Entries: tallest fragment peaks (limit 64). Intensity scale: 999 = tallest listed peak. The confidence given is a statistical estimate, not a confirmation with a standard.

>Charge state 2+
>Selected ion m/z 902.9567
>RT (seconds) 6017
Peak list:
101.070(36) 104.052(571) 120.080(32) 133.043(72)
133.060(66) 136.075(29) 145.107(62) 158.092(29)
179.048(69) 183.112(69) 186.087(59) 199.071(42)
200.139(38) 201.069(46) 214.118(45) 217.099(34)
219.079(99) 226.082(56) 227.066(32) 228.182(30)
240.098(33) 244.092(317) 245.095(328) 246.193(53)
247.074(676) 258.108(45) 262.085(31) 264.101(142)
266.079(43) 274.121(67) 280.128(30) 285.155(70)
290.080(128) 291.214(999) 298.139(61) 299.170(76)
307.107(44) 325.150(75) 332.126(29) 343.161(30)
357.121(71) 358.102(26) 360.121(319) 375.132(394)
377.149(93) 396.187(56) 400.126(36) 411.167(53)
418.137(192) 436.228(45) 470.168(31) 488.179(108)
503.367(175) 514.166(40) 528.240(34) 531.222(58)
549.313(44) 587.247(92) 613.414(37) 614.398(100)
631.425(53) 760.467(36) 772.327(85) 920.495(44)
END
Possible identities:
* [Acetyl]-AMDQVNALC[Carbamidomethyl]EQLVK[iTRAQ4plex]	99%
Elemental formula: C73[13C]3H129N20[15N]O25S2
Error: +0.4 ppm
Share of listed intensity explained: 79%
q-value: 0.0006
Protein match: Exportin-5 (XPO5, Q9HAV4)
Protein positions: 2-15
Organism: Homo sapiens
Fragment ions: 291.214 y1+; 247.074 int MD; 104.052 immonium M; 375.132 int MDQ; 245.095 b2+; 360.121 b3+; 244.092 int DQ; 418.137 int C[Carbamidomethyl]EQ; 503.367 y3+; 290.080 int C[Carbamidomethyl]E; 488.179 b4+; 614.398 y4-NH3+; 219.079 int MD-CO; 587.247 b5+; 772.327 b7+; 299.170 int NAL; 133.043 immonium C(cam); 285.155 int VNA; 274.121 int LC[Carbamidomethyl]; 186.087 int NA; 531.222 int LC[Carbamidomethyl]EQ; 631.425 y4+; 258.108 int EQ; 214.118 int VN; 920.495 y6+; 613.414 y4-H2O+; 760.467 y5+; 101.070 immonium Q; 400.126 int C[Carbamidomethyl]EQ-H2O; 217.099 a2+; 240.098 int EQ-H2O; 470.168 b4-H2O+; 262.085 int C[Carbamidomethyl]E-CO; 343.161 int DQV; 158.092 int NA-CO; 332.126 a3+

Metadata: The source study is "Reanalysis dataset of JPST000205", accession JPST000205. Species of origin: Homo sapiens. Recorded for this sample: strain: HCT116; material: cells; health: colorectal cancer; itraq mix: metastatic clone (116, 117) vs non-metastatic parent clone (114, 115). Proteolytic enzyme: trypsin. MS instrument: LTQ Orbitrap Velos.